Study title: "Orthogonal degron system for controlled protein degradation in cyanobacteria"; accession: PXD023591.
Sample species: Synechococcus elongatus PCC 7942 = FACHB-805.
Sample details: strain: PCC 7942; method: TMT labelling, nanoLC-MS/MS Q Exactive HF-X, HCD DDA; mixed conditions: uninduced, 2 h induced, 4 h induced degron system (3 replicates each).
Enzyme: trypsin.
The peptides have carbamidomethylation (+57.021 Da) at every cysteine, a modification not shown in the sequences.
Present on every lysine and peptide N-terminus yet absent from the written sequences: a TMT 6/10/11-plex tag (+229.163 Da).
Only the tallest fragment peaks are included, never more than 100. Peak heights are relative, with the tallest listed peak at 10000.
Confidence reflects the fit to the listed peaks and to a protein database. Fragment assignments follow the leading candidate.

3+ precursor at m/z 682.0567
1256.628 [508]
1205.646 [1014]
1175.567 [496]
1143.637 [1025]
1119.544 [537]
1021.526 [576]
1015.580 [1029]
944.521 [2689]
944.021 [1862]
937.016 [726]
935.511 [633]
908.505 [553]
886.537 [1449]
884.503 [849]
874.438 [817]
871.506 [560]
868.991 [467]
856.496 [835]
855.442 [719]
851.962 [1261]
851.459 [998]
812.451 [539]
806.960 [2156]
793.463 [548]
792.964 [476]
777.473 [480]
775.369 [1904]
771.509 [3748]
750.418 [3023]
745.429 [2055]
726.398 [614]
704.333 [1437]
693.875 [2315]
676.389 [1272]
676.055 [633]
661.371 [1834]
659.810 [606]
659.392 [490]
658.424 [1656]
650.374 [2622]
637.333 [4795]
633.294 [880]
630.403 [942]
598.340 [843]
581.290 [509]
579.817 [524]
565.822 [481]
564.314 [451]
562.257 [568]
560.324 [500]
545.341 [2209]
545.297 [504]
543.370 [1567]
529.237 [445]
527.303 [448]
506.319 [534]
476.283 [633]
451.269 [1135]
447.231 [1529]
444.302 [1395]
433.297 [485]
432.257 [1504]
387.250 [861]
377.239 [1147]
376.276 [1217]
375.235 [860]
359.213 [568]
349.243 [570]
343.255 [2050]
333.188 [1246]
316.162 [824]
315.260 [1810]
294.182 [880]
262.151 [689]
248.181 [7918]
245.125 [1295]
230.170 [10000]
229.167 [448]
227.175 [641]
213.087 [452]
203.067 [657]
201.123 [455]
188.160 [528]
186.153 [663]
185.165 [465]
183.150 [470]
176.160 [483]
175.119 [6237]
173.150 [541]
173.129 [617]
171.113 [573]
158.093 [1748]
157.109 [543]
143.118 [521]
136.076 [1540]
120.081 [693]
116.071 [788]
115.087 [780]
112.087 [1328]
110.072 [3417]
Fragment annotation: 175.119 (y1), 262.151 (y2), 333.188 (y3), 432.257 (y4), 545.341 (y5), 658.424 (y6), 771.509 (y7), 886.537 (y8), 1015.580 (y9), 1143.637 (y10), 650.374 (y11++), 851.459 (y15++), 343.255 (b1), 444.302 (b2), 543.370 (b3), 630.403 (b4), 745.429 (b5), 451.269 (b6++), 579.817 (b8++), 637.333 (b9++), 693.875 (b10++), 750.418 (b11++), 806.960 (b12++), 856.496 (b13++), 157.109 (y1-H2O), 158.093 (y1-NH3), 245.125 (y2-NH3), 316.162 (y3-NH3), 884.503 (b6-NH3), 1256.628 (b9-NH3), 315.260 (a1), 676.055 (prec-H2O+++), 676.389 (prec-NH3+++), 143.118 (int. VA-CO), 171.113 (int. VA), 173.129 (int. TV-CO), 201.123 (int. TV), 203.067 (int. SD), 227.175 (int. LI), 529.237 (int. DRQE), 112.087 (immonium R-NH3), 230.170 (tag ion), 851.962 (y15++ isotope)
Hits:
- LTVSDRQEDLILVASR 0.99
Modifications: only the fixed ones | Elemental formula: C85[13C]4H155N24[15N]O29 | Theoretical neutral mass: 2043.1527 Da | Precursor mass error: -2.2 ppm | Matched intensity: 57% | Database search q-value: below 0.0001 | Source protein: inositol-phosphate phosphatase (Synpcc7942_0173, Q31RW4) | Position in protein: 162-177 | Residues the ladder does not order: none